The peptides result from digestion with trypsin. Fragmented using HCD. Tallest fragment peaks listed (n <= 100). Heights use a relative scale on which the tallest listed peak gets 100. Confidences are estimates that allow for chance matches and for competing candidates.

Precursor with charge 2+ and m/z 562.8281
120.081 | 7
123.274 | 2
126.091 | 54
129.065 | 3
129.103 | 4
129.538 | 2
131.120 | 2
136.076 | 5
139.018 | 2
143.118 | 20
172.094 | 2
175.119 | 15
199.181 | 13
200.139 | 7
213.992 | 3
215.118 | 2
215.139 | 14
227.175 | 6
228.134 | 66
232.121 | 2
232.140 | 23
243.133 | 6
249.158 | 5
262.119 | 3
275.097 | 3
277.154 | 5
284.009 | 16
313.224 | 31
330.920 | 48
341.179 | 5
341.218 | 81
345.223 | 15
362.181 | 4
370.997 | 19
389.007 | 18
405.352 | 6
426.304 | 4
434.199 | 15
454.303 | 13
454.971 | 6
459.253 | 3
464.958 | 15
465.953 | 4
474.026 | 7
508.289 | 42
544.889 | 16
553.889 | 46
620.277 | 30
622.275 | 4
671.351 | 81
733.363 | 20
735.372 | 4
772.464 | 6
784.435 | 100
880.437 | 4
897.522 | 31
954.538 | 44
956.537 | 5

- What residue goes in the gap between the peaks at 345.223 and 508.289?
  They sit 163.066 apart, and that matches tyrosine (Y) (residue mass 163.063).

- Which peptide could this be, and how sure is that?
  #1 (ac)-KGILYYIGR (0.95)
#2 K(ac)GILYYIGR (0.05)

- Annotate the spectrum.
  136.076 = Imm-Y | 143.118 = a1 | 175.119 = y1 | 199.181 = internal IL-28 | 200.139 = a2 | 227.175 = internal IL | 228.134 = b2 | 232.140 = y2 | 249.158 = internal LY-28 | 277.154 = internal LY | 313.224 = a3 | 341.218 = b3 | 345.223 = y3 | 426.304 = a4 | 454.303 = b4 | 508.289 = y4 | 671.351 = y5 | 784.435 = y6 | 897.522 = y7 | 954.538 = y8

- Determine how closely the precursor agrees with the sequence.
  The calculated m/z comes out at 562.8268, for an error of +2.4 ppm.

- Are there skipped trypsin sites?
  The sequence shows 1: after K1.